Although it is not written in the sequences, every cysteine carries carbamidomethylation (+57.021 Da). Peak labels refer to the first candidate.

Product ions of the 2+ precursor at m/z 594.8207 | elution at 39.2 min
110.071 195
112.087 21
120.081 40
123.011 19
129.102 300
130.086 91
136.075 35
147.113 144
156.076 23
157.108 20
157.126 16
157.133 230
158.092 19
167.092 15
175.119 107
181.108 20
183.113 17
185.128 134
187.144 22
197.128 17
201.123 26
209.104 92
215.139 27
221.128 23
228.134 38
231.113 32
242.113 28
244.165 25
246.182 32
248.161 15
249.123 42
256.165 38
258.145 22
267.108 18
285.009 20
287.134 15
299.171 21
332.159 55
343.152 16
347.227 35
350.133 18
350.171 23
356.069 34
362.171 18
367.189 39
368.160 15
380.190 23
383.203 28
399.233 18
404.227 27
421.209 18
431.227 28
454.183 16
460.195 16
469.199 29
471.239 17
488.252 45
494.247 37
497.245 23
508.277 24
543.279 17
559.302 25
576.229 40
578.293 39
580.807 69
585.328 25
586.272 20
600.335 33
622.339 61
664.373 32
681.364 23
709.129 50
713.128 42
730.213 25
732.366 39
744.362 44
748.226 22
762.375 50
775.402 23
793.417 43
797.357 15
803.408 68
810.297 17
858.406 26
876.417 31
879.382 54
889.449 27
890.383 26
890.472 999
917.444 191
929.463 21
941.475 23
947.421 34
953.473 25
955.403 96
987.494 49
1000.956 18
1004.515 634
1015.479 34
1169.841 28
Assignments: 112.087 immonium R-NH3, 129.102 y1-H2O, 130.086 y1-NH3, 136.075 immonium Y, 147.113 y1, 157.133 a2, 185.128 b2, 228.134 LN internal, 248.161 y2, 299.171 b3, 362.171 PYT internal, 383.203 PER internal, 471.239 b8^2+, 494.247 y8-NH3^2+, 497.245 NPER internal, 508.277 y4, 559.302 y9^2+, 664.373 y5, 681.364 b6, 744.362 PERPYT internal, 775.402 y6-H2O, 793.417 y6, 890.472 y7, 941.475 b8, 987.494 y8-NH3, 1004.515 y8
First choice: ALNPERPYTK
How sure: 0.99
Formula: C53H85N15O16 | Calculated mass: 1187.6299 Da | Error: -2.5 ppm | Intensity explained: 53% | Bonds covered: 8 of 9 | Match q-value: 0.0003

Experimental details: Digested with trypsin. Data acquired on Orbitrap Exploris 480.